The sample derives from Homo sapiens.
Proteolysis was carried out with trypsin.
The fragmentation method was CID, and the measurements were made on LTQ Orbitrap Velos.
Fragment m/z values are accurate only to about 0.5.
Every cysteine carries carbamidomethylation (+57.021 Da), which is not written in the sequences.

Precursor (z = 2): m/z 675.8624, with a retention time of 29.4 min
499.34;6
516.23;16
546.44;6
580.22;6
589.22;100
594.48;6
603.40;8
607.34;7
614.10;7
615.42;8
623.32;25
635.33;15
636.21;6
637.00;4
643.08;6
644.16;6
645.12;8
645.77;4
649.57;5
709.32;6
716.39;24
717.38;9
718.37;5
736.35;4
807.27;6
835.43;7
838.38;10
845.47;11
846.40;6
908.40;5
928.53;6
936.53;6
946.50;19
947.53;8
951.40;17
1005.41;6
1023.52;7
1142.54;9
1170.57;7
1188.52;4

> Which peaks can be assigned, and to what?
499.34 y4-NH3 | 516.23 y4 | 607.34 a6 | 615.42 y5 | 635.33 b6 | 636.21 b6 M+1 | 716.39 y6 | 717.38 y6 M+1 | 736.35 b7 | 835.43 b8 | 845.47 y7 | 846.40 y7 M+1 | 928.53 y8-H2O | 936.53 b9 | 946.50 y8 | 947.53 y8 M+1 | 1023.52 b10 | 1170.57 b11

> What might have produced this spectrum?
GANR[Label:13C(6)]TETVTSFR[Label:13C(6)] (confidence 99%)